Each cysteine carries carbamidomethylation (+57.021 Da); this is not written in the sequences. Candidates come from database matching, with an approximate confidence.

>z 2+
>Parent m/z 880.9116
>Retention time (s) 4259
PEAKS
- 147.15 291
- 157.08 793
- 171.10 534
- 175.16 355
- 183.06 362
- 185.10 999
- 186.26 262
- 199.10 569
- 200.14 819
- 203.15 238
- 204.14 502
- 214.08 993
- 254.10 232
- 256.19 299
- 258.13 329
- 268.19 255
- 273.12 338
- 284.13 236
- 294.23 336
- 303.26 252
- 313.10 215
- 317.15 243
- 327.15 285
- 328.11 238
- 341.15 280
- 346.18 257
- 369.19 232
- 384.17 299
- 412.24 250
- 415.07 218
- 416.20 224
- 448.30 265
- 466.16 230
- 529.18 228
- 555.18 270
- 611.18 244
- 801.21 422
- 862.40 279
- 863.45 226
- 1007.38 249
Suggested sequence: VVFM(+15.99)NSGTEANETAFK
Certainty: 90%
Modified residues: oxidation on M4 | Molecular formula: C76H117N19O27S | Mass error: -0.0 ppm | Explained intensity: 18% | Cleavages seen: 5 of 15 | Protein: Acetylornithine/succinyldiaminopimelate aminotransferase (argD, Q8X4S6) | Protein positions: 102-117 | Protein's organism: Escherichia coli | Measured neutral mass: 1759.809 Da
Fragment annotation: 147.15: y1; 171.10: a2; 199.10: b2; 294.23: y2; 346.18: b3; 448.30: y4-H2O; 466.16: y4

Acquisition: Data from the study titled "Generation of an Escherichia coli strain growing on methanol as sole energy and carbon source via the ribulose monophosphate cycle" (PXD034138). Material from Escherichia coli was analysed. Experimental condition: material: cells. Enzyme used for proteolysis: trypsin. Run on Orbitrap Fusion Lumos. Expect fragment mass errors of up to 0.5 m/z.